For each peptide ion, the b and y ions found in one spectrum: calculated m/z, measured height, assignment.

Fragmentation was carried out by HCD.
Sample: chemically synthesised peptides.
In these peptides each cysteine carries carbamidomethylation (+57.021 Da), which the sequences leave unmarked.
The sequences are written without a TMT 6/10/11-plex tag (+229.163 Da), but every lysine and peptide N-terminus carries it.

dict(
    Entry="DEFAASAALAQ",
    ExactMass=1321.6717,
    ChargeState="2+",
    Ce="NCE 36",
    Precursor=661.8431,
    ions=[(147.076,71,"y1+"),(218.114,53,"y2+"),(331.198,3,"y3+"),(345.197,7,"b1+"),(474.240,11,"b2+"),(621.308,26,"b3+"),(692.345,42,"b4+"),(763.382,36,"b5+"),(850.414,38,"b6+"),(921.452,53,"b7+"),(992.489,100,"b8+"),(1105.573,15,"b9+"),(1176.610,2,"b10+")]
)

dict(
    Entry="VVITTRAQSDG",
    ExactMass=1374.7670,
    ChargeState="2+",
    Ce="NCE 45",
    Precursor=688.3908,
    ions=[(191.066,12,"y2+"),(278.098,4,"y3+"),(329.239,91,"b1+"),(406.157,3,"y4+"),(428.307,100,"b2+"),(450.297,8,"b6++"),(477.194,2,"y5+"),(541.391,56,"b3+"),(633.295,6,"y6+"),(642.439,27,"b4+"),(650.875,3,"b10++"),(734.343,7,"y7+"),(743.486,8,"b5+"),(835.390,6,"y8+"),(948.474,8,"y9+"),(1047.543,13,"y10+")]
)

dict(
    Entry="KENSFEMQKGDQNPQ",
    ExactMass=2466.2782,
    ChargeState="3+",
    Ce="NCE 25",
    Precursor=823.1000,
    ions=[(147.076,5,"y1+"),(244.129,100,"y2+"),(358.172,9,"y3+"),(358.739,4,"b2++"),(415.760,2,"b3++"),(459.276,3,"b4++"),(486.231,4,"y4+"),(532.811,4,"b5++"),(587.428,1,"b1+"),(597.332,15,"b6++"),(658.279,3,"y6+"),(662.852,7,"b7++"),(726.881,8,"b8++"),(905.510,16,"b9++"),(934.021,3,"b10++"),(991.535,21,"b11++"),(1015.537,3,"y7+"),(1055.564,15,"b12++"),(1064.614,2,"b5+"),(1112.585,80,"b13++"),(1143.596,2,"y8+"),(1274.636,2,"y9+")]
)

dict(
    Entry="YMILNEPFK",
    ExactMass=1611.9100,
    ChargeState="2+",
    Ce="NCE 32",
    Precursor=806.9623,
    ions=[(376.276,34,"y1+"),(393.234,39,"b1+"),(523.344,3,"y2+"),(524.274,50,"b2+"),(620.397,100,"y3+"),(637.358,50,"b3+"),(749.440,22,"y4+"),(750.442,39,"b4+"),(863.482,38,"y5+"),(864.485,37,"b5+"),(976.567,46,"y6+"),(993.528,68,"b6+"),(1089.651,25,"y7+"),(1220.691,22,"y8+"),(1237.649,10,"b8+")]
)